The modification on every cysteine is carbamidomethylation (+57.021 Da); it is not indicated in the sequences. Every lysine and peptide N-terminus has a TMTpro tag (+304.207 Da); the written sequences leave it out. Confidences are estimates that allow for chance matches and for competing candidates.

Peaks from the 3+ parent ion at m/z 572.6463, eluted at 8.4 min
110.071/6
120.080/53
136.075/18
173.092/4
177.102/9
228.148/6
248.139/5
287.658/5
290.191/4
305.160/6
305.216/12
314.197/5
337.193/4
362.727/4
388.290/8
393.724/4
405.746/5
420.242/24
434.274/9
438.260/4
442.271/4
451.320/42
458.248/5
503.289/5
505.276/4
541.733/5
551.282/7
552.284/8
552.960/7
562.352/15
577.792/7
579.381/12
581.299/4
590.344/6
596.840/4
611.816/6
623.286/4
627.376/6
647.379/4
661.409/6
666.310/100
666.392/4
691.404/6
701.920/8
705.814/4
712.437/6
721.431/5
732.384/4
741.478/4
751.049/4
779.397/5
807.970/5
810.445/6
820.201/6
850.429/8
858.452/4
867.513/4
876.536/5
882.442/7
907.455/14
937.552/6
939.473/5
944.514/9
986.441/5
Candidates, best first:
- DMDIAGFT[Dehydrated]QK (confidence 90%)
Chemical formula: C64[13C]14H124N14[15N]4O22S | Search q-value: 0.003 | Protein: Unconventional myosin-XVIIIa (MYO18A, Q92614) | Position in protein: 1506-1515 | Species: Homo sapiens | Observed mass: 1714.917 Da
Identified fragments: b3 = 666.31; immonium F = 120.08; y1 = 451.32; b1 = 420.24; y2-NH3 = 562.35; b6 = 907.46; y2 = 579.38; whole tag = 305.22; b5 = 850.43; b2 = 551.28; y6 = 937.55; b4 = 779.40; y2^2 = 290.19

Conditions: Source organism: Homo sapiens. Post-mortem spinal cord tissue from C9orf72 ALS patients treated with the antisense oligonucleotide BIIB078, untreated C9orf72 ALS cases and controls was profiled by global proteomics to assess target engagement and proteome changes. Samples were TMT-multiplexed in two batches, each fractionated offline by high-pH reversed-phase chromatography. The sample: run type: fraction series; material: spinal cord tissue; extract: high-pH reversed-phase peptide fraction; fraction: 87. Protein digestion was performed with trypsin. Spectra from Orbitrap Astral, fragmentation method HCD.